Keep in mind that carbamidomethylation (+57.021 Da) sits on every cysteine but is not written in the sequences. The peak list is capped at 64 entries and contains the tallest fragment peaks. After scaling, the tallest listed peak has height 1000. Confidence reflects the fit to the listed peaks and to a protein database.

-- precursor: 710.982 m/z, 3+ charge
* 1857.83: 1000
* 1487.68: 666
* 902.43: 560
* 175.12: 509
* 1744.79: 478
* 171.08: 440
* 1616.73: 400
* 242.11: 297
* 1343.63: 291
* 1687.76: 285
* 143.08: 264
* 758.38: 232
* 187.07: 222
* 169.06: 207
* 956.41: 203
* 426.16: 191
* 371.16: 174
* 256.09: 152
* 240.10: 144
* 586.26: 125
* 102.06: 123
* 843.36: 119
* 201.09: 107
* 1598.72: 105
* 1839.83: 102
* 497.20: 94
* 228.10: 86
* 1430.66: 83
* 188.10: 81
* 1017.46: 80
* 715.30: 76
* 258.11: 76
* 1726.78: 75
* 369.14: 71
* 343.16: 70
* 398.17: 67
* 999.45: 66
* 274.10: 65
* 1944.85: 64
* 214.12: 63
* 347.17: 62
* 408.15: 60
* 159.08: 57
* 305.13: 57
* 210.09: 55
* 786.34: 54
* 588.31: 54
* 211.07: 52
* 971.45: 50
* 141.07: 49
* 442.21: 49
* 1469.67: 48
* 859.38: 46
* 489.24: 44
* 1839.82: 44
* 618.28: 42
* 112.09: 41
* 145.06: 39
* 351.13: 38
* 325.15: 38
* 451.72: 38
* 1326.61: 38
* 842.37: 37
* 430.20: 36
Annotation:
y1	175.12
y3	347.17
y5	588.31
y7	758.38
y9	902.43
y9(2+)	451.72
y10	1017.46
y13	1343.63
y14	1430.66
y15	1487.68
y16	1616.73
y17	1687.76
y18	1744.79
y19	1857.83
y20	1944.85
b2	187.07
b3	274.10
y10-H2O	999.45
y13-NH3	1326.61
y15-H2O	1469.67
y16-H2O	1598.72
y18-H2O	1726.78
y19-H2O	1839.82
b2-H2O	169.06
b3-H2O	256.09
b4-H2O	369.14
b5-H2O	426.16
b6-H2O	497.20
a1	102.06
a2	159.08
internal P(ox)G-CO	143.08
internal GS	145.06
internal P(ox)G	171.08
internal SP(ox)	201.09
internal GSP(ox)-H2O	240.10
internal P(ox)GA	242.11
internal GSP(ox)	258.11
internal P(ox)GAE	371.16
internal P(ox)GRD	442.21
internal P(ox)GRDGS	586.26
immonium R-NH3	112.09
Proposed sequence: EGSP(ox)GAEGSP(ox)GRDGSP(ox)GP(ox)KGDR
Probability correct: 75%
Measured neutral mass: 2129.924 Da

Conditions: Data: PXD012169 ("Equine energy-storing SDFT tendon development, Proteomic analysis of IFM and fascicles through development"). The sample was sourced from Equus caballus. The sample: material: superficial digital flexor tendon fascicles; time: 1-2 years. Protease used: trypsin. MS used: Q Exactive.